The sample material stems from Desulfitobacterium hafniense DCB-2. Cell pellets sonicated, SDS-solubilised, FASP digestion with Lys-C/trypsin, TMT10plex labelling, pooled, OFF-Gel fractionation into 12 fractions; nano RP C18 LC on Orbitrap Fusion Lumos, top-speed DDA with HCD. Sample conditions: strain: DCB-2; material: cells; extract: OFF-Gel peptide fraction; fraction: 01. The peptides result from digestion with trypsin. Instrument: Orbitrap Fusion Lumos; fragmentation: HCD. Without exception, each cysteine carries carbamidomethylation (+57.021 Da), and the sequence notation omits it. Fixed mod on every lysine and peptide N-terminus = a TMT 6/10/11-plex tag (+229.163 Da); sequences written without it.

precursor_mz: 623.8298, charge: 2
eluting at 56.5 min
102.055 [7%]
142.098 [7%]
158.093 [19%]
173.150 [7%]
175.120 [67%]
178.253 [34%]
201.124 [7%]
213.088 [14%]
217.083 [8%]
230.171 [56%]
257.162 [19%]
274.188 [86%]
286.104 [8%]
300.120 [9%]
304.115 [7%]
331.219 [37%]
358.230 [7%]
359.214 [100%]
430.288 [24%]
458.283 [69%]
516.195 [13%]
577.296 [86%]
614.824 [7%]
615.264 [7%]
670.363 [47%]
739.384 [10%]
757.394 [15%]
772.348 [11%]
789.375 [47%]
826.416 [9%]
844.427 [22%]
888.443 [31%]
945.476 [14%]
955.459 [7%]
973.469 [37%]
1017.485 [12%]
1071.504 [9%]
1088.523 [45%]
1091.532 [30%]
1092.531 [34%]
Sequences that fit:
- Q(deam)VPDSSEVR	near certain, 99%
Formula: C49[13C]4H88N13[15N]O20 | Precursor error: +3.7 ppm | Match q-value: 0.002 | Observed mass: 1245.645 Da
Annotation: immonium E at 102.055, y1-NH3 at 158.093, y1 at 175.120, int PD at 213.088, int SE at 217.083, whole tag at 230.171, y2-NH3 at 257.162, y2 at 274.188, int SSE-H2O at 286.104, int PDS at 300.120, int SSE at 304.115, a1 at 331.219, b1 at 359.214, a2 at 430.288, b2 at 458.283, int PDSSE at 516.195, y5 at 577.296, parent-H2O++ at 614.824, int PDSSEV at 615.264, b4 at 670.363, b5-H2O at 739.384, b5 at 757.394, y7-NH3 at 772.348, y7 at 789.375, b6-H2O at 826.416, b6 at 844.427, y8 at 888.443, a7 at 945.476, b7-H2O at 955.459, b7 at 973.469